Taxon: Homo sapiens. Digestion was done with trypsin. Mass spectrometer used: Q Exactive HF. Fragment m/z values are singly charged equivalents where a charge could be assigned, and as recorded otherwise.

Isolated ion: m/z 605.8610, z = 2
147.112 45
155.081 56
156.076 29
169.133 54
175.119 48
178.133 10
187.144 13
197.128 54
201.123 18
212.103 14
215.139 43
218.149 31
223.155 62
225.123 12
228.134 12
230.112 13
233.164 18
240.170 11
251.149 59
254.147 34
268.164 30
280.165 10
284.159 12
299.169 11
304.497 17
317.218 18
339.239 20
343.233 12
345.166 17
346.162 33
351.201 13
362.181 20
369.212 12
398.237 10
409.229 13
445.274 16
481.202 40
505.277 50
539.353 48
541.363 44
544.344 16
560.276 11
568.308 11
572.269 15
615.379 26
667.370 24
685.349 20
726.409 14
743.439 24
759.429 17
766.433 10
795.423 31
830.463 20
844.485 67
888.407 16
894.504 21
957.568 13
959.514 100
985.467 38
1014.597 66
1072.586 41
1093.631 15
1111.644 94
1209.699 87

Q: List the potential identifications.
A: VPGLTQAVQVAK
Reliability: very strong

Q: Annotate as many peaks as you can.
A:
- y1, 147.112
- a2, 169.133
- b2, 197.128
- y2-NH3, 201.123
- y2, 218.149
- b3, 254.147
- int PGL, 268.164
- int QAV, 299.169
- y3, 317.218
- int PGLT, 369.212
- int AVQV, 398.237
- y4, 445.274
- y5, 544.344
- int PGLTQA, 568.308
- y6, 615.379
- b7, 667.370
- y7-NH3, 726.409
- y7, 743.439
- b8, 766.433
- y8, 844.485
- b9, 894.504
- y9, 957.568
- y10, 1014.597
- y11-H2O, 1093.631
- y11, 1111.644

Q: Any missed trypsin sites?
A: None.

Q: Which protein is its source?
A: Kinesin-like protein KIF18B (KIF18B, Q86Y91), residues 238 to 249.

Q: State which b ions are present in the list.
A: b2, b3, b7, b8 and b9.

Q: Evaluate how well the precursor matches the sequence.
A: Theoretical m/z 605.8613; mass error -0.6 ppm.